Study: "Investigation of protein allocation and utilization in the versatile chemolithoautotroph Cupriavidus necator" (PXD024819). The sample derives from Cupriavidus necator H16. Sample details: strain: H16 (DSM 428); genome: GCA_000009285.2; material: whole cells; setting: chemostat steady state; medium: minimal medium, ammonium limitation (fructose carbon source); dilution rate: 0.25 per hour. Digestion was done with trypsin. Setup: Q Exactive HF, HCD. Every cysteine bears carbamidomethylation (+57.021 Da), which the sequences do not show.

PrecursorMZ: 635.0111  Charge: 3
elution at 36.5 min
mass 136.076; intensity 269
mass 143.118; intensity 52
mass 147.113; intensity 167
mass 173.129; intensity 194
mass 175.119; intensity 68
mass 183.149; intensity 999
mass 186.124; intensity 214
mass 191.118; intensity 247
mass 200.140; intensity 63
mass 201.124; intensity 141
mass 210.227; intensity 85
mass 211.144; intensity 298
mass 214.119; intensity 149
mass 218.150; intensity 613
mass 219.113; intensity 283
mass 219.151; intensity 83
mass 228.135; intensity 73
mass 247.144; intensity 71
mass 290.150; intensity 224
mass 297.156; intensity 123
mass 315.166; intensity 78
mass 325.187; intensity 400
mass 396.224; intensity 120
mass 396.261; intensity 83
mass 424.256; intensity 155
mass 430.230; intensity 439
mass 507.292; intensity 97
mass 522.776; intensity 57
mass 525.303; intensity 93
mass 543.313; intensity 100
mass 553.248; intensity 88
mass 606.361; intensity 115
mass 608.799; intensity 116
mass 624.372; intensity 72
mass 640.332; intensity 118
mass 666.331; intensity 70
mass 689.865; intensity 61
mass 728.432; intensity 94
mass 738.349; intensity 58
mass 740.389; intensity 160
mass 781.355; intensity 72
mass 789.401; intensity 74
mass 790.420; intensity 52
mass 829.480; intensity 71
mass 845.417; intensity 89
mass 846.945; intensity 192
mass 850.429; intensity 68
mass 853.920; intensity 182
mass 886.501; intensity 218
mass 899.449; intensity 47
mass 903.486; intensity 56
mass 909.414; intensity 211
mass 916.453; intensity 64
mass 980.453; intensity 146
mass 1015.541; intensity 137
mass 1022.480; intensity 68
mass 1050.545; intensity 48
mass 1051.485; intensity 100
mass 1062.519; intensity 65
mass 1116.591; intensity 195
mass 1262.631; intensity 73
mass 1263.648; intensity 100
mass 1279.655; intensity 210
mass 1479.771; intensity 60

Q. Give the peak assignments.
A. 136.076: immonium Y, 147.113: y1, 183.149: a2, 186.124: int GK, 200.140: y2-H2O, 201.124: y2-NH3, 211.144: b2, 214.119: int NV, 218.150: y2, 228.135: int IN, 315.166: y3-H2O, 325.187: b3, 396.261: a4, 424.256: b4, 430.230: y4, 507.292: b5-H2O, 525.303: b5, 543.313: y5, 606.361: b6-H2O, 624.372: b6, 640.332: y12^2, 689.865: y13^2, 728.432: y7, 740.389: y14^2, 829.480: y8, 846.945: y16^2, 886.501: y9, 903.486: y17^2, 1015.541: y10, 1116.591: y11, 1262.631: y12-NH3, 1279.655: y12, 1479.771: y14

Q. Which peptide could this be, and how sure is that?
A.
- PINVTVYTEGTGKIPDAK: confident